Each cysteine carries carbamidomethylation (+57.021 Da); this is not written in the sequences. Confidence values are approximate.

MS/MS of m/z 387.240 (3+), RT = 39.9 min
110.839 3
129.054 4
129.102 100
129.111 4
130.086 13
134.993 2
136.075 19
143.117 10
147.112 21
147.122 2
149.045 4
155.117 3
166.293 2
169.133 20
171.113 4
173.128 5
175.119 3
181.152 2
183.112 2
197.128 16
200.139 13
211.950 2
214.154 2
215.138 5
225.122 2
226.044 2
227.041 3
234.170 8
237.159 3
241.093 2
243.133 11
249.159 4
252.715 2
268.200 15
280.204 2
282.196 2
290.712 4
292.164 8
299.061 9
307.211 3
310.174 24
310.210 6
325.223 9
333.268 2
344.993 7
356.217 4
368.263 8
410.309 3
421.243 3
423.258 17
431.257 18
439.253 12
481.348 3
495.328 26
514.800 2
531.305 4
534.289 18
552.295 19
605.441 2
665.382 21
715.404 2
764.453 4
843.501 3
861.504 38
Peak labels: 129.102 [y1-H2O]; 861.504 [y7]; 495.328 [b5]; 310.174 [y2]; 665.382 [y5]; 147.112 [y1]; 169.133 [PV-CO internal]; 136.075 [imm. Y]; 552.295 [y4]; 431.257 [y7(2+)]; 534.289 [y4-H2O]; 423.258 [y3]; 197.128 [PV internal]; 130.086 [y1-NH3]; 200.139 [AK internal]; 439.253 [PVIE internal]; 243.133 [IE internal]; 143.117 [a2]; 325.223 [KPV internal]; 292.164 [y2-H2O]; 310.210 [PVI internal]; 215.138 [IE-CO internal]; 356.217 [IEL internal]; 764.453 [y6]; 171.113 [b2]; 843.501 [y7-H2O]; 715.404 [PVIELY internal]; 225.122 [IE-H2O internal]
Likeliest peptide: VAKPVIELYK, 99%
Modifications: none | Share of listed intensity explained: 78% | Cleavages seen: 8 of 9 | Protein: Adenylate kinase 4, mitochondrial (AK4, P27144) | Protein's organism: Homo sapiens

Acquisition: Sample: Homo sapiens. The data were collected using HCD fragmentation.